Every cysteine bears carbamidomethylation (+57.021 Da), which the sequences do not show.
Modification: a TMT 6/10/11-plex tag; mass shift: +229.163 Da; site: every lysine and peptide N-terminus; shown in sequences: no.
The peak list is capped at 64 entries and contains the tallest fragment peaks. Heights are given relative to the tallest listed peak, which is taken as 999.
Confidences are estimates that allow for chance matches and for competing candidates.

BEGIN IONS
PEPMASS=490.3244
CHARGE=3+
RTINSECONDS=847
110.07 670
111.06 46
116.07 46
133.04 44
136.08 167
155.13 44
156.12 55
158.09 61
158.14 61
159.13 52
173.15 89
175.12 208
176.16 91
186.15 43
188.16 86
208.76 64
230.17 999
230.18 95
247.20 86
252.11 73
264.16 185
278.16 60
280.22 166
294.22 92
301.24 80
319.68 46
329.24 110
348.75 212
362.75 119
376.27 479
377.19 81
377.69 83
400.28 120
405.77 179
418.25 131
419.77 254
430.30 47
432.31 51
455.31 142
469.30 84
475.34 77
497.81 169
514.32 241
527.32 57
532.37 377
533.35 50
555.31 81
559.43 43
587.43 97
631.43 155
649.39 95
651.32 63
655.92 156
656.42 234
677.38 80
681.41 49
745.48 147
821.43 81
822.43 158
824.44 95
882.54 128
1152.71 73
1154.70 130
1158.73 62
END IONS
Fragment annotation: 110.07 -> H immonium, 230.17 -> tag ion, 294.22 -> b1++, 362.75 -> b2++, 376.27 -> y1, 419.77 -> b3++, 469.30 -> b4++, 475.34 -> y2, 497.81 -> b5++, 532.37 -> y3, 559.43 -> a1, 587.43 -> b1, 631.43 -> y4, 745.48 -> y5, 882.54 -> y6
Peptide call: KHNVGVK
Estimated confidence: 99%
Modifications: only the fixed ones
Chemical formula: C58[13C]12H120N15[15N]3O15
Precursor error: +1.3 ppm
Matched intensity: 45%
Bond coverage: 6 of 6
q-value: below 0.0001
Species: Homo sapiens
Measured neutral mass: 1467.951 Da
Order not shown by the fragments: none

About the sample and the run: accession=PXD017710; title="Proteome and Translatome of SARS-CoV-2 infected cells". The specimen is from Homo sapiens. Protein cleavage by trypsin. Measured on Q Exactive HF (HCD).